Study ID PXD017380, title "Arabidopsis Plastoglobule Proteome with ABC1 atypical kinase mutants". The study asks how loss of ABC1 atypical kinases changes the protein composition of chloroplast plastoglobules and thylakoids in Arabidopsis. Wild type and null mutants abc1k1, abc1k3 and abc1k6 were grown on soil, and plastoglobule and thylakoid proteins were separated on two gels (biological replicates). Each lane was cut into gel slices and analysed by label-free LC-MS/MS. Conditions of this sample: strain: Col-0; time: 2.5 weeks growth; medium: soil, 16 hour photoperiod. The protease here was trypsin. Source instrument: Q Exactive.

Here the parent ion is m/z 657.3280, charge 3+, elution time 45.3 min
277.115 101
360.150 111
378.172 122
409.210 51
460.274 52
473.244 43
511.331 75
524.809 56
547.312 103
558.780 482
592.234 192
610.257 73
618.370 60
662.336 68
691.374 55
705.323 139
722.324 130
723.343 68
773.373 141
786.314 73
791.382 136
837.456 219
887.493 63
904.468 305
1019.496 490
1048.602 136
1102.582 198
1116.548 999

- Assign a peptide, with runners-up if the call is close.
  FETLSYLPDLT[+27.9949]DSELAK
Confidence: 90%

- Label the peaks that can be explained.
  277.115 -> b_2 | 378.172 -> b_3 | 460.274 -> y_4 | 473.244 -> b_4-18 | 547.312 -> y_5 | 558.780 -> y_10^2+ | 662.336 -> y_6 | 723.343 -> b_6-18 | 773.373 -> y_7-18 | 791.382 -> y_7 | 904.468 -> y_8 | 1019.496 -> y_9 | 1116.548 -> y_10